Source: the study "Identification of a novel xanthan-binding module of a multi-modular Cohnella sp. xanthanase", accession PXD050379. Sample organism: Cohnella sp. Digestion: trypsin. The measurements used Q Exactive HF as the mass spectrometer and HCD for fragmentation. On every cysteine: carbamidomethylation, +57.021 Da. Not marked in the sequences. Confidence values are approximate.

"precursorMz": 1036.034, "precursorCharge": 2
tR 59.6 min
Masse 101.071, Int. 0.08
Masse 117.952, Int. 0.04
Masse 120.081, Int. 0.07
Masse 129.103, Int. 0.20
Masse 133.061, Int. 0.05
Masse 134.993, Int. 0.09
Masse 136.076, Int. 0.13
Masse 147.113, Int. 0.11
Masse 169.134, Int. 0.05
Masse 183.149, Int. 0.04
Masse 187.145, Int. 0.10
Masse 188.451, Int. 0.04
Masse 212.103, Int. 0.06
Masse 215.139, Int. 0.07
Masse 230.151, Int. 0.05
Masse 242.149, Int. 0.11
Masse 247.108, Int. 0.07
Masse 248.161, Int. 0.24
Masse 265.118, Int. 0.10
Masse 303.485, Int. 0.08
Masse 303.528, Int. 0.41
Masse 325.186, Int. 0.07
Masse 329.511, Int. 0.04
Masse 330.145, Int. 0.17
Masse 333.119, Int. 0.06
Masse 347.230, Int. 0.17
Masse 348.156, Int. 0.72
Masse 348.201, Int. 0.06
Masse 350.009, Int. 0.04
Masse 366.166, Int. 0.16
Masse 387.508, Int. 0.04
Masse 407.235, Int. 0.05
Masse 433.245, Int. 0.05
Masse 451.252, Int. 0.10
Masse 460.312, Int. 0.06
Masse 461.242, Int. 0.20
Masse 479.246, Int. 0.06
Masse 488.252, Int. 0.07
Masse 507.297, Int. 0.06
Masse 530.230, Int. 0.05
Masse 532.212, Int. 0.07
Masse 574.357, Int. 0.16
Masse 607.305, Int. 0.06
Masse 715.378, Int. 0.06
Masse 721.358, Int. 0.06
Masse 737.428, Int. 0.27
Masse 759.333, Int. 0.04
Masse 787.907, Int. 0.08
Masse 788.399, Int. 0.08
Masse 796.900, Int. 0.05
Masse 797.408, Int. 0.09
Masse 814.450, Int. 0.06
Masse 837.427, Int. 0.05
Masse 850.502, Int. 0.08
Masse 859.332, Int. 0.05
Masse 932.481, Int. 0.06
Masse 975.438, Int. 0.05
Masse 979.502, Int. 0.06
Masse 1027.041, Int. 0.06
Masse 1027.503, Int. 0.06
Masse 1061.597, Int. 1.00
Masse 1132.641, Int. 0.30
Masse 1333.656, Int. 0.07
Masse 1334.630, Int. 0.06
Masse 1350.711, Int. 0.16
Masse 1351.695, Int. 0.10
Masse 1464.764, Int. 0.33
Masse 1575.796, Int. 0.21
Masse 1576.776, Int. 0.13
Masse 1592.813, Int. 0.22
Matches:
1) YTTIQNW[Dioxidation]APNIYNLVTK (0.90)
Elemental formula: C95H143N23O29
Intensity explained: 76%
Neutral mass: 2070.053 Da
Order taken from the database: Y1-T2, P9-N10
Fragment matches: 101.071 immonium Q, 129.103 y1-18, 136.076 immonium Y, 147.113 y1, 187.145 TI-28 internal, 212.103 PN internal, 215.139 TI internal, 230.151 y2-18, 242.149 IQ internal, 247.108 b2-18, 248.161 y2, 265.118 b2, 325.186 PNI internal, 333.119 NW[Dioxidation] internal, 347.230 y3, 348.156 b3-18, 366.166 b3, 451.252 a4, 460.312 y4, 461.242 b4-18, 479.246 b4, 488.252 PNIY internal, 532.212 QNW[Dioxidation]A internal, 574.357 y5, 607.305 b5, 715.378 PNIYNL internal, 721.358 b6, 737.428 y6, 787.907 y13-18^2, 788.399 y13-17^2, 796.900 y13^2, 797.408 y13^2 13C, 850.502 y7, 1027.041 prec-18^2, 1027.503 prec-17^2, 1061.597 y9, 1132.641 y10, 1333.656 y11-17, 1334.630 b11, 1350.711 y11, 1464.764 y12, 1575.796 y13-17, 1592.813 y13